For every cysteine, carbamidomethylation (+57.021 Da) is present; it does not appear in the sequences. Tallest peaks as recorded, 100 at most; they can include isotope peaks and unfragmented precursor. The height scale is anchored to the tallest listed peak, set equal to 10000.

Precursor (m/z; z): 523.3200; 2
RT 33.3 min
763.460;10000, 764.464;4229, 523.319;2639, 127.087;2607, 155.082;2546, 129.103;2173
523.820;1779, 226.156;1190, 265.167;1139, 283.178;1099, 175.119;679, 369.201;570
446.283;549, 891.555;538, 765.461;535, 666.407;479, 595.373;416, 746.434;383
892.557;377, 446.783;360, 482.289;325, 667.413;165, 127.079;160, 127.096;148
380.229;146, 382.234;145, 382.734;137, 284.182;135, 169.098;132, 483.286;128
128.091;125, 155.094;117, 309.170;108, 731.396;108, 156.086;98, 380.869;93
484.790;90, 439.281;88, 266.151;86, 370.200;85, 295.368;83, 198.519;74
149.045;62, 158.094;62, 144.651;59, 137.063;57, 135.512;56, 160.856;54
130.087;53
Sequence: GPKPALIGHR (secure)
Mods: none; Formula: C47H80N16O11; Intensity explained: 90%; Cleavages seen: 7 of 9; From protein: Glycerophosphodiester phosphodiesterase domain-containing protein 5 (GDPD5, Q8WTR4); Residues: 225-234; Order not shown by the fragments: G1-P2, G8-H9
Marked peaks:
m/z 127.087: a2
m/z 128.091: a2 13C
m/z 155.082: b2
m/z 156.086: b2 13C
m/z 158.094: y1-NH3
m/z 169.098: int. PA
m/z 175.119: y1
m/z 226.156: int. PK
m/z 265.167: b3-H2O
m/z 266.151: b3-NH3
m/z 283.178: b3
m/z 284.182: b3 13C
m/z 369.201: y3
m/z 380.229: b4
m/z 382.234: y7 2+
m/z 382.734: y7 2+ 13C
m/z 446.283: y8 2+
m/z 446.783: y8 2+ 13C
m/z 482.289: y4
m/z 523.319: p 2+
m/z 523.820: p 2+ 13C
m/z 595.373: y5
m/z 666.407: y6
m/z 667.413: y6 13C
m/z 746.434: y7-NH3
m/z 763.460: y7
m/z 764.464: y7 13C
m/z 765.461: y7 13C2
m/z 891.555: y8
m/z 892.557: y8 13C

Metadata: Material from Homo sapiens was analysed. Fragmentation by HCD.